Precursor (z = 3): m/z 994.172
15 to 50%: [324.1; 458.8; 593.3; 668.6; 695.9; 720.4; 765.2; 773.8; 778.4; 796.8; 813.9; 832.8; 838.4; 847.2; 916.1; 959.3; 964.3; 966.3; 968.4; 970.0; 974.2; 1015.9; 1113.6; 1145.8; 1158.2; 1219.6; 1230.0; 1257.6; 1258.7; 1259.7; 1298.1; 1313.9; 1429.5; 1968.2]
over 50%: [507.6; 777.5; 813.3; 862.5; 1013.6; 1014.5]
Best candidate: [TMT6plex]-SYSASIQAFQQIAVDEPPPEGC[Carbamidomethyl]K[TMT6plex] (fairly high, 90%)
Chemical formula: C126[13C]8H208N30[15N]2O42S
Intensity explained: 39%
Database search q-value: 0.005
Precursor neutral mass: 2979.494 Da
Residues the ladder does not order: S1-I6, A8-I12, D15-E16, P18-E20, G21-K23
Fragment matches:
507.6: y7++
813.3: b13++
862.5: b14++
777.5: b12++
1013.6: y7
593.3: y3
1257.6: y9
966.3: b7
458.8: y6++
838.4: b6
1968.2: b16

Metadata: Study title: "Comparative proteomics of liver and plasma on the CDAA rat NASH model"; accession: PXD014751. Source species: Rattus norvegicus. Sample conditions: strain: Han Wistar (RjHan:WI); time: 12 weeks on diet; diet: CDAA and CSAA animals mixed in one TMT plex. Enzyme used for proteolysis: trypsin. Which instrument and fragmentation? Orbitrap Fusion Lumos and CID. MS2 resolution: low (0.5 m/z tolerance).